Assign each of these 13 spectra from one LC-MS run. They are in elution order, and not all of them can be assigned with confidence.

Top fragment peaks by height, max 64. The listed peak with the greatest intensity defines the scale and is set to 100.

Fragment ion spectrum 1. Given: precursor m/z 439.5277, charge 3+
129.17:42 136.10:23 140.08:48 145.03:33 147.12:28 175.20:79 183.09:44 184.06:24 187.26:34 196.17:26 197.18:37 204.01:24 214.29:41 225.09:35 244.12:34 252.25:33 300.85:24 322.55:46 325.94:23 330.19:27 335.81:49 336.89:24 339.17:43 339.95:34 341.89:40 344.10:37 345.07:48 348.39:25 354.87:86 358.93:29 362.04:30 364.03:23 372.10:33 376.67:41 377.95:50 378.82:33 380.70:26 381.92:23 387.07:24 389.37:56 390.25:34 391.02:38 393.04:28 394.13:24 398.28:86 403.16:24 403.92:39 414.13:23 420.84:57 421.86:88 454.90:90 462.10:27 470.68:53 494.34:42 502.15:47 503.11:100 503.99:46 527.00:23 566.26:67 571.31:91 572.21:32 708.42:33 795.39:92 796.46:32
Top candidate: SGS[Phospho]PISHMQHR [90%] / S[Phospho]GSPISHMQHR [10%]
Peaks accounted for, assuming the first: 145.03 b2+, 175.20 y1+, 354.87 y5++, 398.28 y6++, 454.90 y7++, 503.11 b9++ or y8++, 571.31 y4+, 572.21 y4+ isotope, 708.42 y5+, 795.39 y6+, 796.46 y6+ isotope

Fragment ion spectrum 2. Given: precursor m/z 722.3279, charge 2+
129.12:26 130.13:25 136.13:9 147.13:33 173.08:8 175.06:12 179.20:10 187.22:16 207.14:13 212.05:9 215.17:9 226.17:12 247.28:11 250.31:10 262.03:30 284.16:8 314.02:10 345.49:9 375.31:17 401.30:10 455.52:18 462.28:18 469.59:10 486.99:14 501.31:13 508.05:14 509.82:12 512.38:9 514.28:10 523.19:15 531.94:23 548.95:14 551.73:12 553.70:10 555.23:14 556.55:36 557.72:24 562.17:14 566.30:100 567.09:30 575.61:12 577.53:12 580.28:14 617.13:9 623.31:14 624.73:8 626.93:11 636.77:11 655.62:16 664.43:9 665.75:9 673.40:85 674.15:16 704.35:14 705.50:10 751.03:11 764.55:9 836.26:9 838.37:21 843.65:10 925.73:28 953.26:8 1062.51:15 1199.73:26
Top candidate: TLS[Phospho]HSSTTSSLDK [90%] / T[Phospho]LSHSSTTSSLDK [10%]
Peaks accounted for, assuming the first: 129.12 y1-H2O+, 147.13 y1+, 187.22 a2+, 215.17 b2+, 262.03 y2+, 284.16 b3-H3PO4+, 375.31 y3+, 462.28 y4+, 501.31 b4-H2O+, 531.94 y10++, 566.30 y11-H3PO4++, 673.40 precursor-H3PO4++, 838.37 y8+, 1062.51 y10+

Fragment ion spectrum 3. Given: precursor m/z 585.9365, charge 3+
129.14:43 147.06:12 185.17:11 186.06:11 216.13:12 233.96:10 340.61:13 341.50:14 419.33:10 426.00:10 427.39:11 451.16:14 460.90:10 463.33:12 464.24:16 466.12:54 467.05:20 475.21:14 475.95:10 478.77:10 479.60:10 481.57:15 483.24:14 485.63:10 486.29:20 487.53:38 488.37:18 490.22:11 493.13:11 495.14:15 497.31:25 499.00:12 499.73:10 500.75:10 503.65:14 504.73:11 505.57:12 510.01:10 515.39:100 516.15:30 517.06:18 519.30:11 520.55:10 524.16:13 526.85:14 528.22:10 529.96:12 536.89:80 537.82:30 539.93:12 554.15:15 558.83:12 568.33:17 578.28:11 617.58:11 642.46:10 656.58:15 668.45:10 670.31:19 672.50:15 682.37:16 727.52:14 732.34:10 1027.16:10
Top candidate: SASDNKTSTNPS[Phospho]PLEK [55%] / SASDNKTST[Phospho]NPSPLEK [20%] / SASDNKTS[Phospho]TNPSPLEK [10%] / other [15%]
Peaks accounted for, assuming the first: 129.14 y1-H2O+, 147.06 y1+, 466.12 y12+++, 475.21 b5+, 483.24 y8++, 486.29 y4+, 503.65 b10++, 526.85 y9++

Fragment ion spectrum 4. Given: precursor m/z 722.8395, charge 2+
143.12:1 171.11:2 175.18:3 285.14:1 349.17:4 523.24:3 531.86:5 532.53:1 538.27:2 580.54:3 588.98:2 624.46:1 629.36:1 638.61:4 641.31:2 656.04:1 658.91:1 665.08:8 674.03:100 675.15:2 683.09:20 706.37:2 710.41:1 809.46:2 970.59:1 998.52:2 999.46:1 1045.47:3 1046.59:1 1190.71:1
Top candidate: VANPRVS[Phospho]YESSR [98%]
Peaks accounted for: 143.12 a2+, 171.11 b2+, 175.18 y1+, 285.14 b3+, 349.17 y3+, 523.24 y8-H2O++, 531.86 y9-H3PO4++, 538.27 b5+, 641.31 y5+, 665.08 y11-NH3++, 674.03 precursor-H3PO4++, 706.37 b7-H3PO4+, 710.41 y6-H3PO4+, 809.46 y7-H3PO4+, 998.52 b9-H3PO4+, 999.46 b9-H3PO4+ isotope, 1045.47 y8-H2O+, 1046.59 y8-H2O+ isotope

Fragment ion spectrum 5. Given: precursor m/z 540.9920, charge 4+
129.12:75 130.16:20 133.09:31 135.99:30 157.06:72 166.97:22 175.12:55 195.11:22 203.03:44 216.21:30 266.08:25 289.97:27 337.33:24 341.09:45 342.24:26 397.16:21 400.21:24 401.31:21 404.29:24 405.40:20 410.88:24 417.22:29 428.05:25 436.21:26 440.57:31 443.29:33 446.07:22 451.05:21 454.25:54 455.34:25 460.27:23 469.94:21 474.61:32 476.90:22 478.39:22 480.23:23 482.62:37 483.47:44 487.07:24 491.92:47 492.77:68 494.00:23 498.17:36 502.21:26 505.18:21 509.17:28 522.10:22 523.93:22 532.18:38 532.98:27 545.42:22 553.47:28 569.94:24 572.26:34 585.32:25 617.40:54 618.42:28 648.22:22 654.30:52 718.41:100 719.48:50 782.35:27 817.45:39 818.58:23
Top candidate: SDSKTPNS[Phospho]GTC[Carbamidomethyl]EVTYIGHK [35%] / SDSKT[Phospho]PNSGTC[Carbamidomethyl]EVTYIGHK [30%] / SDSKTPNSGT[Phospho]C[Carbamidomethyl]EVTYIGHK [10%] / SDS[Phospho]KTPNSGTC[Carbamidomethyl]EVTYIGHK [5%]
Peaks accounted for, assuming the first: 129.12 y1-H2O+, 135.99 immonium Y, 175.12 a2+, 203.03 b2+, 341.09 y3+, 400.21 b4-H2O+ or b8-H3PO4++, 454.25 y4+, 502.21 b5-NH3+, 617.40 y5+, 618.42 y5+ isotope, 718.41 y6+, 719.48 y6+ isotope, 817.45 y7+, 818.58 y7+ isotope

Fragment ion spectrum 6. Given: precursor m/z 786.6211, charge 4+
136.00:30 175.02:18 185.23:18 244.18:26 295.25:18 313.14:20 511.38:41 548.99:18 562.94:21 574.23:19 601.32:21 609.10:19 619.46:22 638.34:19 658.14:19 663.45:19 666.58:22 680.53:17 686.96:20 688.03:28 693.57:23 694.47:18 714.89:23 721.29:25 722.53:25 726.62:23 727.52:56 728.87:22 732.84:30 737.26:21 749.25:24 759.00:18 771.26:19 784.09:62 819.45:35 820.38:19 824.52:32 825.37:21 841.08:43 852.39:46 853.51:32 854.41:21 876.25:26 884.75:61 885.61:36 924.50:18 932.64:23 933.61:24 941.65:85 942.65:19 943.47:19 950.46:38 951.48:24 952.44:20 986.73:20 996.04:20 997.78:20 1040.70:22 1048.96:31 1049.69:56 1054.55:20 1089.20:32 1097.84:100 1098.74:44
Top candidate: RSPST[Phospho]PIMPSQNSNNSSSTSAIRPNNYR [55%] / RSPS[Phospho]TPIMPSQNSNNSSSTSAIRPNNYR [25%] / RS[Phospho]PSTPIMPSQNSNNSSSTSAIRPNNYR [15%]
Peaks accounted for, assuming the first: 136.00 immonium Y, 175.02 y1+, 244.18 b2+, 313.14 a3+, 511.38 b5-H3PO4+, 609.10 b5+, 663.45 y5+, 721.29 b7-H3PO4+, 784.09 y14++, 819.45 y6+ or b7+, 841.08 y15++ or b16-H3PO4++, 852.39 b8-H3PO4+, 853.51 b8-H3PO4+ isotope, 884.75 y16++ or b17-H3PO4++, 924.50 b17-H2O++, 932.64 y7+, 933.61 b17++, 941.65 y17++, 950.46 b8+, 951.48 b8+ isotope, 1048.96 y19++, 1097.84 y20++

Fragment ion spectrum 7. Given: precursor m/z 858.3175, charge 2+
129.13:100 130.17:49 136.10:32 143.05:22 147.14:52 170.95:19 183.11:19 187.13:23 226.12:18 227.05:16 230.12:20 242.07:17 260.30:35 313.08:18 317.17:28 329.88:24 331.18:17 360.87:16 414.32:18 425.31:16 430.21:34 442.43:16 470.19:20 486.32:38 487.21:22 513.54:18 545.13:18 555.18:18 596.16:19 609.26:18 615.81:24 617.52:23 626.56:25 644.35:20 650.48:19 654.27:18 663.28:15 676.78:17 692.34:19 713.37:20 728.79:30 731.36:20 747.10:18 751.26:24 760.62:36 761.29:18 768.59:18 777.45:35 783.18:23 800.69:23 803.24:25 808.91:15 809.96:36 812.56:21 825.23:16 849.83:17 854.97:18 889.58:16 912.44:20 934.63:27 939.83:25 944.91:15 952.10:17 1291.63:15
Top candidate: KTDDS[Phospho]DS[Phospho]DM[Oxidation]DIGIK [50%] / KT[Phospho]DDSDS[Phospho]DM[Oxidation]DIGIK [35%] / KT[Phospho]DDS[Phospho]DSDM[Oxidation]DIGIK [15%]
Peaks accounted for, assuming the first: 129.13 y1-H2O+, 147.14 y1+, 230.12 b2+, 260.30 y2+, 317.17 y3+ or a3+, 430.21 y4+, 545.13 y5+ or y9++, 609.26 b5-H2O+, 644.35 b6-H3PO4+, 692.34 y6+, 728.79 b12++

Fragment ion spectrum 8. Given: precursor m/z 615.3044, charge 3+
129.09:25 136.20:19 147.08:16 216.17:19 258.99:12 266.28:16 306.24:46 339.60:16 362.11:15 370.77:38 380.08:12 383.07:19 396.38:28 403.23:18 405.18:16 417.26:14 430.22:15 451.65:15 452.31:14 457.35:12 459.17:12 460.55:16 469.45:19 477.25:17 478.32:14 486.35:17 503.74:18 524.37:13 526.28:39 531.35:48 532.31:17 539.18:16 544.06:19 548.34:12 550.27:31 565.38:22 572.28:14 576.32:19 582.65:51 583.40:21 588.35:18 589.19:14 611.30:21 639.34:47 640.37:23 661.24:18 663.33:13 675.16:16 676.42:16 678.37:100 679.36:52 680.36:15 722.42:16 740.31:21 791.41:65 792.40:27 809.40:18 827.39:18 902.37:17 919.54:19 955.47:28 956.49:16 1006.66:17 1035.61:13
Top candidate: DRQGSIT[Phospho]SQLFNNRK [55%] / DRQGS[Phospho]ITSQLFNNRK [35%] / DRQGSITS[Phospho]QLFNNRK [10%]
Peaks accounted for, assuming the first: 129.09 y1-H2O+, 147.08 y1+, 266.28 y4++, 370.77 b7-H3PO4++, 396.38 y6++, 417.26 y3+, 460.55 y7++, 503.74 y8++, 526.28 b5-H2O+, 531.35 y4+, 532.31 y4+ isotope, 582.65 precursor-H3PO4+++, 639.34 b6-H2O+, 640.37 b6-H2O+ isotope, 678.37 y5+, 679.36 y5+ isotope, 722.42 b13-H3PO4++, 791.41 y6+, 792.40 y6+ isotope, 827.39 b8-H3PO4+, 919.54 y7+, 955.47 b9-H3PO4+, 956.49 b9-H3PO4+ isotope, 1006.66 y8+

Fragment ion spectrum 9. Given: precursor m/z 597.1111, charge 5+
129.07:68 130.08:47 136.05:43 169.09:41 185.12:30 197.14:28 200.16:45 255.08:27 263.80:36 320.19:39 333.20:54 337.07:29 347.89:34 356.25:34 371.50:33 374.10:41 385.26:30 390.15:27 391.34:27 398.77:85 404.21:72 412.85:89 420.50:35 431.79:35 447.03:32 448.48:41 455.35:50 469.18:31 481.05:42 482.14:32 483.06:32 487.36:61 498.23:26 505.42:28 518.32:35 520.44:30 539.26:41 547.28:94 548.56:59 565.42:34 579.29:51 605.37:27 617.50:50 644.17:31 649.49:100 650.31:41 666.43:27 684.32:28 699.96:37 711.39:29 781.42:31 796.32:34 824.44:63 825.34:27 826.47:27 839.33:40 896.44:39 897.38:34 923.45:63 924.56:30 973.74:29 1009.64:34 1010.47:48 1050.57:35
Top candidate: KTTTS[Phospho]PINIPGGNRDNLIIGPHSHSFK [75%] / KT[Phospho]TTSPINIPGGNRDNLIIGPHSHSFK [10%] / KTTT[Phospho]SPINIPGGNRDNLIIGPHSHSFK [10%] / KTT[Phospho]TSPINIPGGNRDNLIIGPHSHSFK [5%]
Peaks accounted for, assuming the first: 129.07 y1-H2O+, 505.42 y9++, 518.32 y4+, 579.29 y15+++, 605.37 y5+, 649.49 y18+++, 711.39 b7-H3PO4+, 839.33 y7+, 896.44 y8+, 923.45 b8+, 924.56 b8+ isotope, 973.74 y18++, 1009.64 y9+

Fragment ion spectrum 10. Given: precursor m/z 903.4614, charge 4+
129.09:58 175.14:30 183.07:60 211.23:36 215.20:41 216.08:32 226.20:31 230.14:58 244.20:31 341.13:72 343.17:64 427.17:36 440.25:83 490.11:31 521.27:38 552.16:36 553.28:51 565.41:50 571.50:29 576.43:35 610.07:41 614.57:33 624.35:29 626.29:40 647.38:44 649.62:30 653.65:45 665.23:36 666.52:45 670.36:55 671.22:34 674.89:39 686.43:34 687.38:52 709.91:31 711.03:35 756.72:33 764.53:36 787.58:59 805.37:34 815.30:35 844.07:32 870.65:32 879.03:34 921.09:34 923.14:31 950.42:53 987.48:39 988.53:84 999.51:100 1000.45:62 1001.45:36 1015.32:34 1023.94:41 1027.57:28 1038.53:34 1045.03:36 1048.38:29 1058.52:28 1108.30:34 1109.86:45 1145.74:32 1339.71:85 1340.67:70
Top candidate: PITQIIS[Phospho]ASDSEAGPKPSISLVPDKPSEPETSPR [35%] / PITQIISAS[Phospho]DSEAGPKPSISLVPDKPSEPETSPR [30%] / PITQIISASDS[Phospho]EAGPKPSISLVPDKPSEPETSPR [15%] / other [20%]
Peaks accounted for, assuming the first: 175.14 y1+, 211.23 b2+, 440.25 b4+, 553.28 b5+, 666.52 b6+, 686.43 y6+, 815.30 y7+, 879.03 precursor-H3PO4++++, 987.48 b19++, 999.51 y9+, 1000.45 y9+ isotope, 1109.86 y21++, 1339.71 y12+, 1340.67 y12+ isotope

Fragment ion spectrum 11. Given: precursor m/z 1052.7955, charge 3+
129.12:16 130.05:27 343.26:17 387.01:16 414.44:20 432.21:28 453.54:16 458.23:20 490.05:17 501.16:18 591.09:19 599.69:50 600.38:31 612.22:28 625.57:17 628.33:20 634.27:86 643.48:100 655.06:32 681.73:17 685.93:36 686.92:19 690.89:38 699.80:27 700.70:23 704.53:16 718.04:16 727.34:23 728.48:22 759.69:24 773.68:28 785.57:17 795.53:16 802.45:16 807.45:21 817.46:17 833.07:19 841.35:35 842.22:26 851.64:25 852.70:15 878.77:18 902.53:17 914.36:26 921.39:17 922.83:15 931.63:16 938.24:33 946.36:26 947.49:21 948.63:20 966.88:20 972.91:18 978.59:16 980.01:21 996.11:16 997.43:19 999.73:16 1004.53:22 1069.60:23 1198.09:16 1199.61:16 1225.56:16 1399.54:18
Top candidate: TRNEENTTHDSLFSSTADLNLSS[Phospho]ES[Phospho]LK [15%] / TRNEENTTHDS[Phospho]LFSSTADLNLSS[Phospho]ESLK [5%] / TRNEENTTHDSLFSS[Phospho]TADLNLS[Phospho]SESLK [5%] / TRNEENTTHDSLFS[Phospho]STADLNLS[Phospho]SESLK [5%] / other [70%]
Peaks accounted for, assuming the first: 129.12 y1-H2O+, 130.05 y1-NH3+ or b2++, 458.23 y4-H3PO4+, 501.16 b4+, 599.69 b10++, 612.22 b5-H2O+, 643.48 b11++, 699.80 b12++, 727.34 b6-NH3+, 773.68 b13++, 946.36 b8+ or b17++, 980.01 y17++

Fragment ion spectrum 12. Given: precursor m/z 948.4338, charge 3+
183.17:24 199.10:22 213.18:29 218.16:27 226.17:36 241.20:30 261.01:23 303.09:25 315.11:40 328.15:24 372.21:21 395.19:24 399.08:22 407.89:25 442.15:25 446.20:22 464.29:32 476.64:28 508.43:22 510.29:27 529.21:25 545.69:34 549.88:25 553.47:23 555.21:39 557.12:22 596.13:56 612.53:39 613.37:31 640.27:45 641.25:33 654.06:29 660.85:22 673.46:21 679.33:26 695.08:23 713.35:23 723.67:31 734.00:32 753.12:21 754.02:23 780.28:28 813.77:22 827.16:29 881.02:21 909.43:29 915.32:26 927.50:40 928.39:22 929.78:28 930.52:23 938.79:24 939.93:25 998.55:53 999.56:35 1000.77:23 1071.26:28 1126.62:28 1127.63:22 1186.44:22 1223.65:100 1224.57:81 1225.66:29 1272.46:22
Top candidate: [Acetyl]-S[Phospho]ESSISSSKPS[Phospho]VELPQATWSHLQR [25%] / [Acetyl]-S[Phospho]ESSIS[Phospho]SSKPSVELPQATWSHLQR [10%] / [Acetyl]-S[Phospho]ESSISSS[Phospho]KPSVELPQATWSHLQR [10%] / [Acetyl]-S[Phospho]ESSISS[Phospho]SKPSVELPQATWSHLQR [5%] / other [50%]
Peaks accounted for, assuming the first: 241.20 b2-H3PO4+, 303.09 y2+, 328.15 b3-H3PO4+, 464.29 y7++, 553.47 y4+, 612.53 y10++, 640.27 y5+, 713.35 b6+, 909.43 y7-H2O+, 927.50 y7+, 928.39 y7+ isotope, 998.55 y8+, 999.56 y8+ isotope, 1126.62 y9+, 1127.63 y9+ isotope, 1223.65 y10+, 1224.57 y10+ isotope

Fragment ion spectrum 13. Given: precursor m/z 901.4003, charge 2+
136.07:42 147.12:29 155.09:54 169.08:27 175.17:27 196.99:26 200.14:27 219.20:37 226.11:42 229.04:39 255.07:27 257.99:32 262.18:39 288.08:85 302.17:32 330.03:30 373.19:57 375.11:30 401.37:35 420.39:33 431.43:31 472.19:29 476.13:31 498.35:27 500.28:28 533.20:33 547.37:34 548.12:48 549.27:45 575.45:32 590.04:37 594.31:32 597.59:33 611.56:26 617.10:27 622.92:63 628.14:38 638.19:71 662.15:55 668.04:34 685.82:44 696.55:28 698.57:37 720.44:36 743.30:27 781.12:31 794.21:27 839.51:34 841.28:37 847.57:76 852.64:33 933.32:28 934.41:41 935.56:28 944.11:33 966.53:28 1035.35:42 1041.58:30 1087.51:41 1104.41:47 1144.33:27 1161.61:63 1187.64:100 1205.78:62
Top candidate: AFS[Phospho]ITS[Phospho]TSGQLSSLSR [65%] / AFS[Phospho]IT[Phospho]STSGQLSSLSR [20%] / AFS[Phospho]ITST[Phospho]SGQLSSLSR [10%]
Peaks accounted for, assuming the first: 175.17 y1+, 219.20 b2+, 262.18 y2+, 288.08 b3-H3PO4+, 375.11 y3+, 401.37 b4-H3PO4+, 662.15 y6+, 743.30 y14-H3PO4++, 847.57 y8+, 852.64 precursor-H3PO4++, 934.41 y9+, 935.56 y9+ isotope, 1035.35 y10+, 1104.41 y11-H3PO4+

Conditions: The sample under study is from Saccharomyces cerevisiae. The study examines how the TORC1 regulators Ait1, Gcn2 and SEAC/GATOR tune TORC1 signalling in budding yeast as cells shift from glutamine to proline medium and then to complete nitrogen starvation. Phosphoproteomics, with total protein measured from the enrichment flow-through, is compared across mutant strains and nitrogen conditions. Peptides were produced with trypsin as the protease. The mass spectrometer was Orbitrap Fusion Lumos. Low-resolution MS/MS; allow 0.5 m/z on fragment masses.